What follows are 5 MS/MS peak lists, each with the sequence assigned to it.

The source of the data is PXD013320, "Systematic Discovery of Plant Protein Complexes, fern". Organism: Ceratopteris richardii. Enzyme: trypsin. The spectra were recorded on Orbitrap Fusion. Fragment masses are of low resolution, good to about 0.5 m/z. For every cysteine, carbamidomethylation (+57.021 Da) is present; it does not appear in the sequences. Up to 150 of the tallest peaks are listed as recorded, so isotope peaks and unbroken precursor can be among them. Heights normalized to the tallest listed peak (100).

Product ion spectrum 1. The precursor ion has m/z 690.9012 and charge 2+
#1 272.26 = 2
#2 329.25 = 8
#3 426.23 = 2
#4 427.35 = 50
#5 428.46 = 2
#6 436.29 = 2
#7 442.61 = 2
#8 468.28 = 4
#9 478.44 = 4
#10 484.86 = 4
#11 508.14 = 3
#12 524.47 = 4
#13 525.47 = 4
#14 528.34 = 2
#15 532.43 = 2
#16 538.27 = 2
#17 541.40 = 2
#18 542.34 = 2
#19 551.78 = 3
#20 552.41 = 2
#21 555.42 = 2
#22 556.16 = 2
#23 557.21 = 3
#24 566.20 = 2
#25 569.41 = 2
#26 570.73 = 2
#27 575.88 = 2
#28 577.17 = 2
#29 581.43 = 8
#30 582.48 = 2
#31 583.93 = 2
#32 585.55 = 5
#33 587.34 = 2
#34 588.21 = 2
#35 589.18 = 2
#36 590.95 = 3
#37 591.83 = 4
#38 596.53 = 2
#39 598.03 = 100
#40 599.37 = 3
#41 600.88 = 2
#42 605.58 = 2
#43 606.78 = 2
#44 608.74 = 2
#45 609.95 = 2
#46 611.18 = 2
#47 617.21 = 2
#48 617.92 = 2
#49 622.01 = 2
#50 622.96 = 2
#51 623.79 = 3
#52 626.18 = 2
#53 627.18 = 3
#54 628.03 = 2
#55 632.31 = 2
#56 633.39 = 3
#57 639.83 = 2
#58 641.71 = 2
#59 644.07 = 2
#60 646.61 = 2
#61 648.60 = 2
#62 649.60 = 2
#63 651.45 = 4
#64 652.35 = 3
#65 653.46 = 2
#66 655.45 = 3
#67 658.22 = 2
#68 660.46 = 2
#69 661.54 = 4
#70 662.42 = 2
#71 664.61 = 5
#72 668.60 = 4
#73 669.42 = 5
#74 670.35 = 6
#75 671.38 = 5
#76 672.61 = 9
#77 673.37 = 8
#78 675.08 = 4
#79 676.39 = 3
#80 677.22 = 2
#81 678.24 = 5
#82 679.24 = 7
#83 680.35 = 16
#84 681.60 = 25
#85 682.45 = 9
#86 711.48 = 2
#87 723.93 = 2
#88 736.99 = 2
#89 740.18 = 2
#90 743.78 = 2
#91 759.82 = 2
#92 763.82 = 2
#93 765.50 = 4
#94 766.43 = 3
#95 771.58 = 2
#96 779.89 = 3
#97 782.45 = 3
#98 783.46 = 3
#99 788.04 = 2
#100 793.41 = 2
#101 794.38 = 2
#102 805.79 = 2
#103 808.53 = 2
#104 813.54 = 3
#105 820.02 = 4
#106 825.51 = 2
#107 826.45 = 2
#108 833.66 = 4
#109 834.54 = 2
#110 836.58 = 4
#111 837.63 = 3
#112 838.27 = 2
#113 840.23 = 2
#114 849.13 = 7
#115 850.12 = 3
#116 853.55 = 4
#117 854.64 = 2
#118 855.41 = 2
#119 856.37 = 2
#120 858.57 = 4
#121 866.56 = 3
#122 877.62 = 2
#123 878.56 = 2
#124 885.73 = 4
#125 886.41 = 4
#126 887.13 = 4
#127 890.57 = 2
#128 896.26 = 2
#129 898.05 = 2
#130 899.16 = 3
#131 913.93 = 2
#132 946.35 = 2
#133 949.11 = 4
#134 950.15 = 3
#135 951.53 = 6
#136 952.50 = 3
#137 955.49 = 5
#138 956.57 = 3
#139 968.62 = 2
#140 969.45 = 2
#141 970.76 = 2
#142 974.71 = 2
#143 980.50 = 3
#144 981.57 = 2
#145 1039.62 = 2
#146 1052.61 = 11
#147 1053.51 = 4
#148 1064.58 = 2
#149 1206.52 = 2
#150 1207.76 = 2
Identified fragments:
| m/z | ion |
|---|---|
| 272.26 | a3+ |
| 329.25 | y3+ |
| 427.35 | y8++ |
| 598.03 | y11++ |
| 599.37 | b6+ |
| 670.35 | b7+ |
| 681.60 | precursor-H2O++ |
| 711.48 | y6+ |
| 782.45 | y7+ |
| 783.46 | b8+ |
| 853.55 | y8+ |
| 854.64 | y8+ iso1 |
| 1052.61 | b10+ |
| 1053.51 | b10+ iso1 |
Putative IDs:
1. ADILDAALLRPGR 99%
Theoretical neutral mass: 1379.7885 Da
Intensity explained: 36%
Bond coverage: 6 of 12
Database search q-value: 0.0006
Observed mass: 1379.788 Da
Residues the ladder does not order: A1-D2, I3-D5, L9-R10, P11-R13

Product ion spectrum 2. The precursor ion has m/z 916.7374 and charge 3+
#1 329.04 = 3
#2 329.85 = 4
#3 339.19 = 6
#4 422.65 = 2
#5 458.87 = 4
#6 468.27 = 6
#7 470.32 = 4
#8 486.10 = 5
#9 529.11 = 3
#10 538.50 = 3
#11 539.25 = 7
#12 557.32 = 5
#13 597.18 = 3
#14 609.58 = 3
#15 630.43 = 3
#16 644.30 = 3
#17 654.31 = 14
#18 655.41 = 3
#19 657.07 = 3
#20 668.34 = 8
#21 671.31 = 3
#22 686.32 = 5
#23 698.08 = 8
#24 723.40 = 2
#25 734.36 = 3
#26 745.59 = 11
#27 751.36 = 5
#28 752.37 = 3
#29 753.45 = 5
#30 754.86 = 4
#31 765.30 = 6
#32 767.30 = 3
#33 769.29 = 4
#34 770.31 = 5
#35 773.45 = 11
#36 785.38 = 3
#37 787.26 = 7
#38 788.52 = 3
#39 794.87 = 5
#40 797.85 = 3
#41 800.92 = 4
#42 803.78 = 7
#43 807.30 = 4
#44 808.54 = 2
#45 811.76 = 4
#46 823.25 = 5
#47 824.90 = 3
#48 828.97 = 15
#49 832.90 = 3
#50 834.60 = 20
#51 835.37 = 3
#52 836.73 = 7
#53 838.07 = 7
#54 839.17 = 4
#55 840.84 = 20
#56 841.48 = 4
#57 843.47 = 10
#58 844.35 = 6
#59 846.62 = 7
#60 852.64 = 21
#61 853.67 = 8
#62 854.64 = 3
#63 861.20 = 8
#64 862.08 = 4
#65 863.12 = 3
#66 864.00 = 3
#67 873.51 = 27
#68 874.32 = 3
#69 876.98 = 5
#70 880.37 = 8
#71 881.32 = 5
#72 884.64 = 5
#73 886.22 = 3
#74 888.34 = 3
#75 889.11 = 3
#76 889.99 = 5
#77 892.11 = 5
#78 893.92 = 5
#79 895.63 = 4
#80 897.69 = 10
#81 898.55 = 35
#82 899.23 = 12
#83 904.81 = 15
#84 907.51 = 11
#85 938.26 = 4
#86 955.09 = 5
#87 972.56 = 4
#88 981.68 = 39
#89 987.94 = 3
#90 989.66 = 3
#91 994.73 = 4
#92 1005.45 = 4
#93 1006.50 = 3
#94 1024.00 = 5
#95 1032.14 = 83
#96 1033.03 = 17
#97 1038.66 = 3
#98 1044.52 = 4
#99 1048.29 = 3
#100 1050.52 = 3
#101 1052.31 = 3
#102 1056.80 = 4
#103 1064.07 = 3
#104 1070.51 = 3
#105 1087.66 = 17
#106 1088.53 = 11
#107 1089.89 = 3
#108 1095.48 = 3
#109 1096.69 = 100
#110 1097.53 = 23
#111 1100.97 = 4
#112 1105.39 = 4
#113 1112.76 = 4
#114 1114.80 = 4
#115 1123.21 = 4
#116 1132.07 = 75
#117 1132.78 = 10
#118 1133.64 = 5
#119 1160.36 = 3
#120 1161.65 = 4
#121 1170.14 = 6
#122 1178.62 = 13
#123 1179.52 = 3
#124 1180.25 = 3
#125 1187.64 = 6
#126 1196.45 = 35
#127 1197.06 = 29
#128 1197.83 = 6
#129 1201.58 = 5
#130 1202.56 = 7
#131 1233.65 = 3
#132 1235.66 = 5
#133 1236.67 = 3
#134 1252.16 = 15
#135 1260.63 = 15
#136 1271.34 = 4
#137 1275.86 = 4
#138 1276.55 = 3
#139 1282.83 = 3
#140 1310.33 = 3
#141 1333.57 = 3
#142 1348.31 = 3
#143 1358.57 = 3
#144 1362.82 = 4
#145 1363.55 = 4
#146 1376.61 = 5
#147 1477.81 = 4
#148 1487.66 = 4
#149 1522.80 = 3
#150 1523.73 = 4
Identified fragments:
| m/z | ion |
|---|---|
| 557.32 | b5+ |
| 668.34 | y6-H2O+ or b6-H2O+ |
| 773.45 | y14++ |
| 828.97 | y15-H2O++ |
| 840.84 | y23+++ |
| 873.51 | y16++ |
| 898.55 | b8-H2O+ |
| 899.23 | b8-NH3+ |
| 981.68 | y18++ or b18++ |
| 1032.14 | y19++ or b19++ |
| 1087.66 | y20-H2O++ |
| 1096.69 | y20++ |
| 1132.07 | y21++ |
| 1196.45 | y22++ |
| 1260.63 | y23++ |
Putative IDs:
1. EVQEAETESAEQSEIEDGTHSDLSK 99%
Theoretical neutral mass: 2747.1893 Da
Intensity explained: 41%
Bond coverage: 6 of 24
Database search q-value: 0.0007
Observed mass: 2747.190 Da
Residues the ladder does not order: E1-V2, E6-S9, A10-E11, Q12-K25

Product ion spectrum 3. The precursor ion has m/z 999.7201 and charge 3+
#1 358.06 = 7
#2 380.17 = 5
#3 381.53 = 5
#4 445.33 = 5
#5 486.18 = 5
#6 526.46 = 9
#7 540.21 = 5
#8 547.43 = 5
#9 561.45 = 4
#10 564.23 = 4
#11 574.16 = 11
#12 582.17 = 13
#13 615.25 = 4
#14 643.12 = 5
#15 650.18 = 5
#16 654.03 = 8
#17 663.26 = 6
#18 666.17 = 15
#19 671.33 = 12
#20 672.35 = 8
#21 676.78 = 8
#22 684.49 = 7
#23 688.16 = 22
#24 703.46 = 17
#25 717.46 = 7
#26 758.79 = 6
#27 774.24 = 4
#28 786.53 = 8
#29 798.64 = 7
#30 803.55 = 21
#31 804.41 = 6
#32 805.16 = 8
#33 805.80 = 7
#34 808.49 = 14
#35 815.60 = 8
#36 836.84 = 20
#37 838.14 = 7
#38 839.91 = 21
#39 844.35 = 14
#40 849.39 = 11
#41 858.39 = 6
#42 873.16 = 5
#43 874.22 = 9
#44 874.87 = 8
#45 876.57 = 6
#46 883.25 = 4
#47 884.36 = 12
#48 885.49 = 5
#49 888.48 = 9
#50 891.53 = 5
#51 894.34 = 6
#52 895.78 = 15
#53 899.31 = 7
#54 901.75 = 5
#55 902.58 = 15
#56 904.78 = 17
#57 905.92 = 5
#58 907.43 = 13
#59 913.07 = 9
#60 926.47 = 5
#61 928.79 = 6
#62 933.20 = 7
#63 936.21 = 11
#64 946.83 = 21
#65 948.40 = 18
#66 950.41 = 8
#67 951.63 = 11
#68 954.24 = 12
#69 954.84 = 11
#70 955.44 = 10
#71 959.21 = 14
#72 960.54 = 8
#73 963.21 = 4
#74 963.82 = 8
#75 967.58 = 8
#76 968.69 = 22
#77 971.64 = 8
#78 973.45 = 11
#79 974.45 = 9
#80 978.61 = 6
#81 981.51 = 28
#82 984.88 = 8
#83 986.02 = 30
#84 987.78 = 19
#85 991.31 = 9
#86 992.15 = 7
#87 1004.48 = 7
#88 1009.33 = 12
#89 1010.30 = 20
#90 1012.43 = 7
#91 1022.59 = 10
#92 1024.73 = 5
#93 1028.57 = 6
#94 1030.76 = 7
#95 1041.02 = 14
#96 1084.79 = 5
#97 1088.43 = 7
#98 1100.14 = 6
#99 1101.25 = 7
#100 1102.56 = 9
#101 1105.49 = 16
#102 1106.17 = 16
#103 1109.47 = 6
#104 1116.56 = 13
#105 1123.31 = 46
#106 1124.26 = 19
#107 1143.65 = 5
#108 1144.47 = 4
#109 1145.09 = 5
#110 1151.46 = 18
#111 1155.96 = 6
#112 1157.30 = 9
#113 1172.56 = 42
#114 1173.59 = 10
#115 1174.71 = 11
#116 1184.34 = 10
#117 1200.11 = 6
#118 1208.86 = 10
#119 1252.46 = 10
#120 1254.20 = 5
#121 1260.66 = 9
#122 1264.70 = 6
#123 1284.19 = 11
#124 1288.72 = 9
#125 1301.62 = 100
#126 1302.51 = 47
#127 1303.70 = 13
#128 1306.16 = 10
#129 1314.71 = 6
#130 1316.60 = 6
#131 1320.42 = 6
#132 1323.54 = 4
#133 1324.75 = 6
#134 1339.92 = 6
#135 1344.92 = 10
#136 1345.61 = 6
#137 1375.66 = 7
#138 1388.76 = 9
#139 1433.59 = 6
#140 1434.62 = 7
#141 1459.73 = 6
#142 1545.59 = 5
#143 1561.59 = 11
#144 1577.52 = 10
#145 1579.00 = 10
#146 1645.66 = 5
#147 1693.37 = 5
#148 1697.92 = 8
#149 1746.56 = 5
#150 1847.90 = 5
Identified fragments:
| m/z | ion |
|---|---|
| 564.23 | y5-H2O+ |
| 582.17 | y5+ |
| 884.36 | b10-H2O+ |
| 894.34 | y8-H2O+ |
| 902.58 | b10+ |
| 973.45 | b11+ |
| 986.02 | b21-H2O++ |
| 1009.33 | y9+ |
| 1012.43 | b12-H2O+ |
| 1105.49 | y10-H2O+ |
| 1123.31 | y10+ |
| 1124.26 | y10+ iso1 |
| 1172.56 | b14+ |
| 1173.59 | b14+ iso1 |
| 1208.86 | b25++ |
| 1252.46 | y11+ |
| 1301.62 | b15+ or b27++ |
| 1323.54 | y12+ |
| 1434.62 | y13-H2O+ |
| 1545.59 | b17+ |
Putative IDs:
1. SAAEGAGQDDAGAAEPM(ox)EAENPNSEDAM(ox)ET 90%
Theoretical neutral mass: 2996.1407 Da
Intensity explained: 24%
Bond coverage: 9 of 29
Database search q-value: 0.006
Observed mass: 2996.138 Da
Residues the ladder does not order: S1-D10, G12-A14, E15-M17, P22-E25, D26-T30

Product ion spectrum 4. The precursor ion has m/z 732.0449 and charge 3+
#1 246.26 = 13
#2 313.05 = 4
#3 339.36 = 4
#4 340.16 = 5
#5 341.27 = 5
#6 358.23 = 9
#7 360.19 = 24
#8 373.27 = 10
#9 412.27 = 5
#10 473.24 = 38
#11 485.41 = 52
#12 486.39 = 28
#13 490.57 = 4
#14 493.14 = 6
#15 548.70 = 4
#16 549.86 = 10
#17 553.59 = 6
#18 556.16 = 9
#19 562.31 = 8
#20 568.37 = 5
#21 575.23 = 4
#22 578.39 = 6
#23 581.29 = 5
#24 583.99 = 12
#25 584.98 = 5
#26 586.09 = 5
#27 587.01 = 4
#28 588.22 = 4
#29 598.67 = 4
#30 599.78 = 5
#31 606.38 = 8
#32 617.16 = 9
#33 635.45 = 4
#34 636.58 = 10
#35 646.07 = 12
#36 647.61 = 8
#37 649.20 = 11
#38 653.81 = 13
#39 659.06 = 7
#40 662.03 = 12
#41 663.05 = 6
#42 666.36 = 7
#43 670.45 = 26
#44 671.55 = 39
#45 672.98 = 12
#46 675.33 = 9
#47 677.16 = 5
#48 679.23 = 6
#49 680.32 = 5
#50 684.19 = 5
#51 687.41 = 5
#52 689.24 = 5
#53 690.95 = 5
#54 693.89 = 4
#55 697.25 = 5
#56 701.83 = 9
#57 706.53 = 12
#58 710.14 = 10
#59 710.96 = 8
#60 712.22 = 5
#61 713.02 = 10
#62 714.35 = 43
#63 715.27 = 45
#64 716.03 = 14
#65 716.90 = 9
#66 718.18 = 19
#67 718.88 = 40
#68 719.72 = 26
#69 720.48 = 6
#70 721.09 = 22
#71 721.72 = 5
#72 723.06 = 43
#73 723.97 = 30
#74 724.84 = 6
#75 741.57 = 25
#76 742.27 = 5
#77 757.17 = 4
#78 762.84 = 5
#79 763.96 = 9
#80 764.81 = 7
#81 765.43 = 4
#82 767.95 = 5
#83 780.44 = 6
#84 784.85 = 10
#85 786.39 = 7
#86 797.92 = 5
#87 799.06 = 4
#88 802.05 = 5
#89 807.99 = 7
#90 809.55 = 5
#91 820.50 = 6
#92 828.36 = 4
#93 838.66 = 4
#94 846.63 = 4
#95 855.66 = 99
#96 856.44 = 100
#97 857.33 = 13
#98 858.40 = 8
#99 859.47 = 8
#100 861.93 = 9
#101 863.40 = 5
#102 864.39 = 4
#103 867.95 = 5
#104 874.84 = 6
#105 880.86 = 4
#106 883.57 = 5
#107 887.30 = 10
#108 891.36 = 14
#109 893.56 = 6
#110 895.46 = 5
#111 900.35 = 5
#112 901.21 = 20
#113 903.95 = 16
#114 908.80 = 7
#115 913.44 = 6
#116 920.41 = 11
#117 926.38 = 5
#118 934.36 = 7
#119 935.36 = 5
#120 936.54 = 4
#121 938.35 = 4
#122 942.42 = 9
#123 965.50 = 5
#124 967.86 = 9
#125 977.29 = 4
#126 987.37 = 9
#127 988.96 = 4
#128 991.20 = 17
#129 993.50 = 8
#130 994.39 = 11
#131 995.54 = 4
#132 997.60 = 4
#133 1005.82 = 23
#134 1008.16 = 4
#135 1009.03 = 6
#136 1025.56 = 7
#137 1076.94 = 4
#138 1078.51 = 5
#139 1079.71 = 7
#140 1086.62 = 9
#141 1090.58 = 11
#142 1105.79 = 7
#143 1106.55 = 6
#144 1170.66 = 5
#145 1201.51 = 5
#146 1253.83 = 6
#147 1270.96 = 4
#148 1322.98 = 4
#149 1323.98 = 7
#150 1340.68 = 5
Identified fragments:
| m/z | ion |
|---|---|
| 485.41 | y4+ |
| 662.03 | b12-H2O++ |
| 670.45 | y6+ |
| 714.35 | b7-H2O+ |
| 723.06 | y13-H2O++ |
| 741.57 | y7+ |
| 855.66 | b16++ |
| 863.40 | b8+ |
| 903.95 | b17++ or y16++ |
| 1005.82 | y18++ |
| 1090.58 | b10+ |
| 1340.68 | b12+ |
Putative IDs:
1. AIGFIDDMINYSLANAPLQK 99%
Theoretical neutral mass: 2193.1140 Da
Intensity explained: 22%
Bond coverage: 7 of 19
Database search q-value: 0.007
Observed mass: 2193.113 Da
Residues the ladder does not order: A1-I2, G3-M8, I9-N10, Y11-S12, N15-A16, P17-K20

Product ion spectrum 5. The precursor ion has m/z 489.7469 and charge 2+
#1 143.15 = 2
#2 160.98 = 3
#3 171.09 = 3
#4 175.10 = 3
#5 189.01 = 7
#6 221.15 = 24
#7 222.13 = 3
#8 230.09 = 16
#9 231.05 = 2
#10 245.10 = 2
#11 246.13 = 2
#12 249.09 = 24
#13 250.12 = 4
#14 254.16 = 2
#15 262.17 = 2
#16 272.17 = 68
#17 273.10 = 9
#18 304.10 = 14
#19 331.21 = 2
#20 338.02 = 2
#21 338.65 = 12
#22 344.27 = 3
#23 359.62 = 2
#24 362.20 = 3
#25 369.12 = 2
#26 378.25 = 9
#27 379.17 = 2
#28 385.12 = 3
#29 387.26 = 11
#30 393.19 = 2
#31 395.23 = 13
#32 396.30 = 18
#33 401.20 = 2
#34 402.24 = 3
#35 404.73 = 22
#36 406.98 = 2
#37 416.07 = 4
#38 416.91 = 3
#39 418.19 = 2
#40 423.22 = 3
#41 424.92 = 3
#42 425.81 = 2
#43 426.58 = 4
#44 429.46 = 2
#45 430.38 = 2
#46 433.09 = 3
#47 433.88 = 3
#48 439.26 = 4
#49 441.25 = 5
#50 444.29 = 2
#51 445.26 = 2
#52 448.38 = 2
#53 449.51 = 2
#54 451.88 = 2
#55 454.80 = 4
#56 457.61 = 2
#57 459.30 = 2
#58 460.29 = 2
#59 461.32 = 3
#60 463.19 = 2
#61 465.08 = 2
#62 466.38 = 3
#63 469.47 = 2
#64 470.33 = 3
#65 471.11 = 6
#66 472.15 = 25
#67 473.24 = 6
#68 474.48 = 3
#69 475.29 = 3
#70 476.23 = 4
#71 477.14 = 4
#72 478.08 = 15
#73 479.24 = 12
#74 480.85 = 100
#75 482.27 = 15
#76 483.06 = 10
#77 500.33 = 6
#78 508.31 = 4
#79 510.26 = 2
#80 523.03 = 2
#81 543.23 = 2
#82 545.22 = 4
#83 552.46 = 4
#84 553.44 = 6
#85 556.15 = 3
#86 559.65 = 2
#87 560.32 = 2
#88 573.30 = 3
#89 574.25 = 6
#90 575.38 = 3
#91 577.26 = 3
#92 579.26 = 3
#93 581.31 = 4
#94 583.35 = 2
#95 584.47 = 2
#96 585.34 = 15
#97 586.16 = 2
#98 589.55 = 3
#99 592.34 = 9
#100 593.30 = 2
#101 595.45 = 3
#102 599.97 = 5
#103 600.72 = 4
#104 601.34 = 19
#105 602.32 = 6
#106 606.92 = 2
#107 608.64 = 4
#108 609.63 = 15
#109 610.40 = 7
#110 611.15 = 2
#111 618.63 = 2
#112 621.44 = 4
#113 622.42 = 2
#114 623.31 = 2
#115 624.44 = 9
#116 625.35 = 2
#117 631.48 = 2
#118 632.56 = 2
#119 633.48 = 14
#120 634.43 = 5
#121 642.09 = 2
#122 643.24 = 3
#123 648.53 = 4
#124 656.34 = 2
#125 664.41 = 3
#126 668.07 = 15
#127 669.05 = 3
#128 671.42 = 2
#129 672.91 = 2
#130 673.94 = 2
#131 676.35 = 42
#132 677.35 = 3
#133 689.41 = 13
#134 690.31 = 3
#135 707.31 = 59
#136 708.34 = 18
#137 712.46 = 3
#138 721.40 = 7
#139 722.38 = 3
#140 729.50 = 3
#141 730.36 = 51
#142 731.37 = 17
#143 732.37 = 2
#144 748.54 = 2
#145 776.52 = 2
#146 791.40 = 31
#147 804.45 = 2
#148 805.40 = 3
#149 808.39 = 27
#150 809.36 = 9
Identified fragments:
| m/z | ion |
|---|---|
| 175.10 | y1+ |
| 221.15 | a2+ |
| 249.09 | b2+ |
| 272.17 | y2+ |
| 378.25 | b3+ |
| 379.17 | b3+ iso1 |
| 387.26 | y3+ |
| 480.85 | precursor-H2O++ |
| 482.27 | y4-H2O+ |
| 500.33 | y4+ |
| 574.25 | b5-H2O+ |
| 592.34 | b5+ |
| 593.30 | b5+ iso1 |
| 601.34 | y5+ |
| 602.32 | y5+ iso1 |
| 707.31 | b6+ |
| 708.34 | b6+ iso1 |
| 730.36 | y6+ |
| 731.37 | y6+ iso1 |
Putative IDs:
1. TFETLDPR 99%
Theoretical neutral mass: 977.4818 Da
Intensity explained: 40%
Bond coverage: 6 of 7
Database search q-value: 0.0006
Observed mass: 977.479 Da
Residues the ladder does not order: T1-F2